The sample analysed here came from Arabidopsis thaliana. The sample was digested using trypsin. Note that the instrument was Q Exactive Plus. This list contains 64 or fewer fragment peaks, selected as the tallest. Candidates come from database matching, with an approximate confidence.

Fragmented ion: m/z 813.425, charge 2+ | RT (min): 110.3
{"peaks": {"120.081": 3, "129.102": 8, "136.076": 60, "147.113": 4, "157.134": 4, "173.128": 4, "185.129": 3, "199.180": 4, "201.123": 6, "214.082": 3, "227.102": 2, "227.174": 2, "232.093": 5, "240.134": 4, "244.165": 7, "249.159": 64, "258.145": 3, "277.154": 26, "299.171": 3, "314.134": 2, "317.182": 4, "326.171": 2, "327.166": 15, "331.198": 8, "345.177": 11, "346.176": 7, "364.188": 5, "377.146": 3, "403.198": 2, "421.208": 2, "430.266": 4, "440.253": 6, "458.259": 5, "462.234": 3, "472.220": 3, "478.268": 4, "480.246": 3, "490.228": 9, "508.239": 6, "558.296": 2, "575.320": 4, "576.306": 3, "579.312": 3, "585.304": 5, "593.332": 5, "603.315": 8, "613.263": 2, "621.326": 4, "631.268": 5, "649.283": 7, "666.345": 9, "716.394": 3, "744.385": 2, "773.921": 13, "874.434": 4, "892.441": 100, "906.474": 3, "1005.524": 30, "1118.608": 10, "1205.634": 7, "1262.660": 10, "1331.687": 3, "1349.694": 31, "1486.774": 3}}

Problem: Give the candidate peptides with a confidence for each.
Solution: YLSGSIIPESTFSPK - 0.99

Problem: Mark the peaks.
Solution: y1 = 147.11, y2 = 244.17, y3 = 331.20, y4 = 478.27, y5 = 579.31, y6 = 666.35, y8 = 892.44, y9 = 1005.52, y10 = 1118.61, y11 = 1205.63, y12 = 1262.66, y13 = 1349.69, b2 = 277.15, b3 = 364.19, b4 = 421.21, b5 = 508.24, b6 = 621.33, y1-H2O = 129.10, y8-H2O = 874.43, y13-H2O = 1331.69, b3-H2O = 346.18, b4-H2O = 403.20, b5-H2O = 490.23, b7-H2O = 716.39, a2 = 249.16, a5 = 480.25, a6 = 593.33, internal LS-CO = 173.13, internal II-CO = 199.18, internal LS = 201.12, internal SGS-H2O = 214.08, internal PE = 227.10, internal II = 227.17, internal SGS = 232.09, internal LSG-H2O = 240.13, internal LSG = 258.15, internal PES = 314.13, internal LSGS = 345.18, internal PESTFS = 649.28, F immonium = 120.08, Y immonium = 136.08

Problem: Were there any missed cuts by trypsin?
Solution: No missed cleavages.